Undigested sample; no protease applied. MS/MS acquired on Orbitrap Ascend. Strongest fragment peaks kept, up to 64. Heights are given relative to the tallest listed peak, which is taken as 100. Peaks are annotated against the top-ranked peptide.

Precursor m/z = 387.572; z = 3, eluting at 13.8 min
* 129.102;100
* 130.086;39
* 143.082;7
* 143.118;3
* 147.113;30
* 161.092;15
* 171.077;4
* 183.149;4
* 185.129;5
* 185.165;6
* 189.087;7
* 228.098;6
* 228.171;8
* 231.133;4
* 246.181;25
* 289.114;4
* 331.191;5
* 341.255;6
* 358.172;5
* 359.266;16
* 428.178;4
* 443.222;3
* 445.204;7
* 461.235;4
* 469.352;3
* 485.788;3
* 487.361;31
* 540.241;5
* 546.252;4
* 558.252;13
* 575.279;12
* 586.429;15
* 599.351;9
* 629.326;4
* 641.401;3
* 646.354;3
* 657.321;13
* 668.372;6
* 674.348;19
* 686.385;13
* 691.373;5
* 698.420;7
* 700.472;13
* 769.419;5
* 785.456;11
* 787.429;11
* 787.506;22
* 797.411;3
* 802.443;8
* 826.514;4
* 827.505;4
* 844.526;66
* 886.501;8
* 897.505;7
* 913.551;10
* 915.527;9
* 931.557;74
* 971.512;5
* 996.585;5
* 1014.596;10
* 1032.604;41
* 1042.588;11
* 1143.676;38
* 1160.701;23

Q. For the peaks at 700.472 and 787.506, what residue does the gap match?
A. A residue mass of 87.032, that of serine (S), matches the observed gap of 87.034.

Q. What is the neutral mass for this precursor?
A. A neutral mass of 1159.694 Da follows from (m/z − 1.00728) × 3.

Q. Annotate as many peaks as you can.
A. y1 147.113; y2 246.181; y3 359.266; y4 487.361; y5 586.429; y6 700.472; y7 787.506; y8 844.526; y9 931.557; y10 1032.604; b5 461.235; b6 575.279; b7 674.348; b8 802.443; b9 915.527; b10 1014.596; y1-H2O 129.102; y1-NH3 130.086; y2-H2O 228.171; y3-H2O 341.255; y4-H2O 469.352; y8-H2O 826.514; y8-NH3 827.505; y9-H2O 913.551; b5-H2O 443.222; b6-NH3 558.252; b7-NH3 657.321; b10-H2O 996.585; a7 646.354; prec 1160.701; internal TS-CO 161.092; internal TS-H2O 171.077; internal TS 189.087; internal GSNV 358.172

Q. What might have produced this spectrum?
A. KTSGSNVKIVK (0.99)

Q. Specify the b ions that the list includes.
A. b5, b6, b7, b8, b9 and b10.

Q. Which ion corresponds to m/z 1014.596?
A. m/z 1014.596 = b10; the first 10 residues (KTSGSNVKIV), charge 1+.

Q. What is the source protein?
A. ATP synthase F(1) complex subunit epsilon, mitochondrial (ATP5F1E, P56381), residues 37 to 47.